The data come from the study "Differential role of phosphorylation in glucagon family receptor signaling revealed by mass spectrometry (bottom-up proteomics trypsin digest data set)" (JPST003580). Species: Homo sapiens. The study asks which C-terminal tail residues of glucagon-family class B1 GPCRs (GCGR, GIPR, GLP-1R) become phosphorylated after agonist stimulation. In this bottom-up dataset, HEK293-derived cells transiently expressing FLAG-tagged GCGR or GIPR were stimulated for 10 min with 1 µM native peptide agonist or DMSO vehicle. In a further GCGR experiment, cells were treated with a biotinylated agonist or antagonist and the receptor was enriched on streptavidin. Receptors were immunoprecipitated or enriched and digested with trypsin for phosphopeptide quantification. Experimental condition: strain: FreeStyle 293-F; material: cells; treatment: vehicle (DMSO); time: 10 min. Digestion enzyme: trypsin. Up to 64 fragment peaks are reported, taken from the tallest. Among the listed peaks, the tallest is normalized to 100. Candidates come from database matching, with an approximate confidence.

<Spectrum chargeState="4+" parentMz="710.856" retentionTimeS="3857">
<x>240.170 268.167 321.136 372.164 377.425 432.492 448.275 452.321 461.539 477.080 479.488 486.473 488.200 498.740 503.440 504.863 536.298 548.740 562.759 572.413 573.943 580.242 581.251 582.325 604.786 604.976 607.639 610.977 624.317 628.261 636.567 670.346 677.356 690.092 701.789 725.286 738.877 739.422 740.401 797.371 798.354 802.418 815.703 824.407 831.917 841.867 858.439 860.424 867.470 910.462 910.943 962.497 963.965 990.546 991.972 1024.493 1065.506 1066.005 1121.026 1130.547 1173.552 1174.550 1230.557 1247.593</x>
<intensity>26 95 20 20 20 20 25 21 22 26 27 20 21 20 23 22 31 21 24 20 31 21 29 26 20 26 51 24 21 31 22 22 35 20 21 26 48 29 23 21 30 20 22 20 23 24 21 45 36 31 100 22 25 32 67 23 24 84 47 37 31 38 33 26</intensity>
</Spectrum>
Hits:
1. GPLINSEFYTGWLDH[+57.0215]WGQPHSTIK, probability 0.20
2. GPLINSEFYTGWLDHWGQPH[+57.0215]STIK, probability 0.15
The site of the modification is ambiguous.
Labelled peaks (first sequence):
b(3) 268.167
y(16)^2 991.972
y(18)-18^2 1121.026
y(8) 867.470
y(20)^2 1230.557
y(15)^2 910.462
y(19)^2 1173.552
a(3) 240.170
b(6) 582.325
y(4) 448.275
y(17)^2 1065.506
y(10)^2 624.317
b(8) 858.439
int WGQ 372.164